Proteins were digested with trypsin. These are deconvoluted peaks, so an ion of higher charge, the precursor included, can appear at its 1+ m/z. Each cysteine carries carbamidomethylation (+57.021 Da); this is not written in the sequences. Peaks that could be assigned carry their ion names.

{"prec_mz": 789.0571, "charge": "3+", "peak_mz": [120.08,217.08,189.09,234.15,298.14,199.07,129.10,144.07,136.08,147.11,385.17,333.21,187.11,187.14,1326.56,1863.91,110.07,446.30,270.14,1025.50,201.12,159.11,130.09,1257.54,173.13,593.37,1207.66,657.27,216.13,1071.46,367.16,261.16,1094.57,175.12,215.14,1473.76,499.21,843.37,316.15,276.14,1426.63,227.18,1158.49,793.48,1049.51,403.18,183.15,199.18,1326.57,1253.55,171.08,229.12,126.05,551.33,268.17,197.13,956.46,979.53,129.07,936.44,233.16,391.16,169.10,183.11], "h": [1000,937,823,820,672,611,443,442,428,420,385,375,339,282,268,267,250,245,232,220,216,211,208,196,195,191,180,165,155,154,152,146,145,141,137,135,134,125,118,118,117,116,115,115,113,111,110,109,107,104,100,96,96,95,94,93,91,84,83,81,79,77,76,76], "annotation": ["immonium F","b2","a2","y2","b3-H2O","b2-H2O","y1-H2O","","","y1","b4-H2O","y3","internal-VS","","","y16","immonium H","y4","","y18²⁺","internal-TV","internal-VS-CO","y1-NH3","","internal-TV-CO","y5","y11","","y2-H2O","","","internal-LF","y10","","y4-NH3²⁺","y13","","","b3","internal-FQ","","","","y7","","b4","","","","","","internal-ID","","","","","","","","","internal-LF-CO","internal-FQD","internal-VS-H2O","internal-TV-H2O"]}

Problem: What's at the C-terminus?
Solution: K (lysine).

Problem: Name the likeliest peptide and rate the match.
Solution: DTVSVFQDHEIDGESLFLVSK [firm]

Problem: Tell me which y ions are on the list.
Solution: y1, y2, y3, y4, y5, y7, y10, y11, y13, y16 and y18.

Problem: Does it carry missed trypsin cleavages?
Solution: No missed cleavages.

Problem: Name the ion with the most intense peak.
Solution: The ion at m/z 120.08 is immonium F, corresponding to the immonium ion of phenylalanine.